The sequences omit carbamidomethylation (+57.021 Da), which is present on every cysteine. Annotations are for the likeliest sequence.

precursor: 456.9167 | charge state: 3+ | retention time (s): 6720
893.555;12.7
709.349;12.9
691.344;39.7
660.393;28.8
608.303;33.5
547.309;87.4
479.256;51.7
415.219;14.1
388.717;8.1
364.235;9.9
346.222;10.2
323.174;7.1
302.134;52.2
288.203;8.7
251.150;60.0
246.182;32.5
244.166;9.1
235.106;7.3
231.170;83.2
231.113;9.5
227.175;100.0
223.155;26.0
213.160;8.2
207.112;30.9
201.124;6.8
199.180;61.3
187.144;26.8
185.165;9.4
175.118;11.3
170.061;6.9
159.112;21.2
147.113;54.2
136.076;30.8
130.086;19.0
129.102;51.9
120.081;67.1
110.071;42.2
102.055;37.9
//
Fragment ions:
  227.18 internal LL
  547.31 y5
  199.18 internal LL-CO
  251.15 b2
  147.11 y1
  302.13 internal SDV
  129.10 y1-H2O
  479.26 b4
  110.07 immonium H
  691.34 b6-H2O
  102.06 immonium E
  608.30 b5
  246.18 y2
  660.39 y6
  223.16 a2
  130.09 y1-NH3
  415.22 internal ISDV
  709.35 b6
  346.22 b3-H2O
  364.24 b3
  201.12 internal IS
Proposed peptides: {"HLLDETISDVVK": "almost certain"}
Mods: none
Monoisotopic mass: 1367.7296 Da
Bond coverage: 8 of 11
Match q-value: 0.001
Protein: Signal peptidase complex subunit 2 (SHCRBa_029_J02_F_200, A0A059Q155)
Position in protein: 28-39

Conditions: The protein sample was treated with trypsin for digestion. The spectra were recorded on Q Exactive.